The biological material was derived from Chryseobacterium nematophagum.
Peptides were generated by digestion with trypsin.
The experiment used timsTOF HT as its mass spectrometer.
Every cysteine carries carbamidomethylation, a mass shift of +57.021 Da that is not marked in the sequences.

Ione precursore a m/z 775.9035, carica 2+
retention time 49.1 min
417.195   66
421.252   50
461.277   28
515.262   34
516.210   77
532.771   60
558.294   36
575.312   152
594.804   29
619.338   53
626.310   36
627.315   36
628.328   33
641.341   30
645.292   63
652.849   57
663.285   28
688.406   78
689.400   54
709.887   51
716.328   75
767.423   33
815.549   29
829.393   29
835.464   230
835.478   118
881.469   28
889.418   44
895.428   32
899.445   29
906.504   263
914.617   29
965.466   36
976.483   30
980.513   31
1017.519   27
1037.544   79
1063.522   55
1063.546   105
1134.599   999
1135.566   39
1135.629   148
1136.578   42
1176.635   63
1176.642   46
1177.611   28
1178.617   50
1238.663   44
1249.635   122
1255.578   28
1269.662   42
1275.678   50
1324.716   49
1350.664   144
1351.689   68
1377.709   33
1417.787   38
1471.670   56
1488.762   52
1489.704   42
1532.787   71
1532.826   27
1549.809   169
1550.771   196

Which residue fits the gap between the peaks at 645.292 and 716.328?
That is a gap of 71.036, so it matches alanine (A) (residue mass 71.037).

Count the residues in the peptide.
Residue count: 14.

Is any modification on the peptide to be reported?
None to report.

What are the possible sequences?
1) SITDPMAFINTNVK	firm, 99%

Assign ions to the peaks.
mz,ion
1134.599,y10
906.504,y8
835.464,y7
575.312,y5
1350.664,y12
1249.635,y11
1037.544,y9
688.406,y6
716.328,b7
417.195,b4
645.292,b6
558.294,y5-NH3
976.483,b9
461.277,y4

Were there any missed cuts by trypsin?
Missed cleavages: none.